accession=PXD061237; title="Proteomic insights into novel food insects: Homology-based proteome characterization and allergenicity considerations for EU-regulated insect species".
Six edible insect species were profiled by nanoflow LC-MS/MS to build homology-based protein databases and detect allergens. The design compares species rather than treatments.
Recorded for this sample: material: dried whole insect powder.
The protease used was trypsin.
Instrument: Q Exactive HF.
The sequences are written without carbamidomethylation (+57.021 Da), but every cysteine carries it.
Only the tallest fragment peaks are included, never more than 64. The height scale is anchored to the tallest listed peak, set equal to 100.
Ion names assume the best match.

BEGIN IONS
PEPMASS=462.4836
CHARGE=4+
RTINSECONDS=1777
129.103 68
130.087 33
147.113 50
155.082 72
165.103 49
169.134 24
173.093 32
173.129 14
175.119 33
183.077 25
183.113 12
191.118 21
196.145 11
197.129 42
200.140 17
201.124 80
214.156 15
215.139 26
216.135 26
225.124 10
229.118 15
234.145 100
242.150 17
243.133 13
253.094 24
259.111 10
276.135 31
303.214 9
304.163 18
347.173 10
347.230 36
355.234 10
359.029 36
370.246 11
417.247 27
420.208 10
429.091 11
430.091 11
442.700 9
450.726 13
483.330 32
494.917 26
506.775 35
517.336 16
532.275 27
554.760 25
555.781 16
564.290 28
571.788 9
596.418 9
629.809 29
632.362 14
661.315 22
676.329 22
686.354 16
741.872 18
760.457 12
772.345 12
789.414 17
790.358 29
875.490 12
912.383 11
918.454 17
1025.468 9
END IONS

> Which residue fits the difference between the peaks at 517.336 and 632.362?
Observed 115.026, residue mass 115.027, matched to aspartate (D).

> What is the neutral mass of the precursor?
Computed: 1845.905 Da. Method: (m/z − 1.00728) × 4.

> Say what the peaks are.
147.11 y(1); 234.15 y(2); 347.23 y(3); 517.34 y(5); 632.36 y(6); 760.46 y(7); 875.49 y(8); 506.78 y(9)++; 564.29 y(10)++; 629.81 y(11)++; 420.21 y(11)+++; 686.35 y(12)++; 129.10 y(1)-H2O; 130.09 y(1)-NH3; 216.14 y(2)-H2O; 555.78 y(10)-NH3++; 741.87 y(13)-NH3++; 183.08 b(2)-H2O; 173.09 a(2); 347.17 internal AFQ

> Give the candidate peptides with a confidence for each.
EAFQLMDHDKDGIISK, confident

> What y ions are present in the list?
y1, y2, y3, y5, y6, y7, y8, y9, y10, y11 and y12.

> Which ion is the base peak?
Peak at m/z 234.145, assigned y(2): the last 2 residues (SK), charge 1+.